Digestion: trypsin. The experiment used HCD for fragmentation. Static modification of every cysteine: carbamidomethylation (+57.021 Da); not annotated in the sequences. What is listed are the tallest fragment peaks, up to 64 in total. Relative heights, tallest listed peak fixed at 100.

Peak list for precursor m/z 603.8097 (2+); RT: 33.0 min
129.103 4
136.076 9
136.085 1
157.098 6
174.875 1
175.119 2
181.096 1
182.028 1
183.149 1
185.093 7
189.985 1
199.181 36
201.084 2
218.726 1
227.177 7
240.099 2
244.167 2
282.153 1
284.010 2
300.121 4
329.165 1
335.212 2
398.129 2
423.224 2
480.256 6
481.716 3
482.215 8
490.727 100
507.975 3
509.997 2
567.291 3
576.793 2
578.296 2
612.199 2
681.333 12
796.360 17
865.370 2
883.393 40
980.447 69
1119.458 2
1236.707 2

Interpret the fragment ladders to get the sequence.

Precursor at m/z 603.8097 and 2+, hence neutral mass 1205.605 Da.

y ions in order from the C-terminus, measured from water plus a proton (19.018):
y1 175.119: +156.101 = R
y? 480.256: +305.137 = an unassigned stretch
y? 567.291: +87.035 = S
y? 681.333: +114.042 = N
y? 796.360: +115.027 = maybe D
y? 883.393: +87.033 = S
y? 980.447: +97.054 = P
What remains between the final y ion and the whole peptide (MH+)? 226.17 = maybe L/I + L/I

That gives (226.17 Da)PS(115.027 Da)NS(305.137 Da)R; these steps do not settle the rest.

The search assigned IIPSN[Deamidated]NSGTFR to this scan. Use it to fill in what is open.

226.17 = II (calculated 226.168)
115.027 = N[Deamidated] (calculated 115.027)
305.137 = GTF (calculated 305.138)
Total: 1205.604 Da calculated, 1205.605 Da from the precursor.

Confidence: 99%
Annotated peaks: 157.098 PS-CO internal, 175.119 y1, 185.093 PS internal, 199.181 a2, 227.177 b2, 300.121 PSN[Deamidated] internal, 480.256 y4, 481.716 y9-H2O^2, 482.215 y9-NH3^2, 490.727 y9^2, 567.291 y5, 681.333 y6, 796.360 y7, 883.393 y8, 980.447 y9